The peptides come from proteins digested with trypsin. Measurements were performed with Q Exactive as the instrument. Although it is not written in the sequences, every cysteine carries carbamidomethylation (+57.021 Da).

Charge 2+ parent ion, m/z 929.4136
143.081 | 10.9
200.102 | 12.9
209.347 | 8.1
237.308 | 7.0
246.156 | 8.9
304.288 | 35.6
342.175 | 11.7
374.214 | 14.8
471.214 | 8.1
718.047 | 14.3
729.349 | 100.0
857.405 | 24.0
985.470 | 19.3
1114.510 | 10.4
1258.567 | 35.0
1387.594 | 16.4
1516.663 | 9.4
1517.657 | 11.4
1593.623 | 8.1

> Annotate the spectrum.
246.16  y2+ +AR
374.21  y3+ +Q
729.35  y6+ +PEE
857.41  y7+ +Q
985.47  y8+ +Q
1114.51  y9+ +E
1258.57  y11+ +GS
1387.59  y12+ +E
1516.66  y13+ +E
143.08  b2+ +AA
342.18  b4+ +AQ
471.21  b5+ +E
200.10  internal AQ
1517.66  y13+ isotope

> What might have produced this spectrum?
AAAQEEGSEQQPEEQAR
Match confidence: almost certain

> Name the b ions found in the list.
b2, b4 and b5.

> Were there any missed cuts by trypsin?
Zero.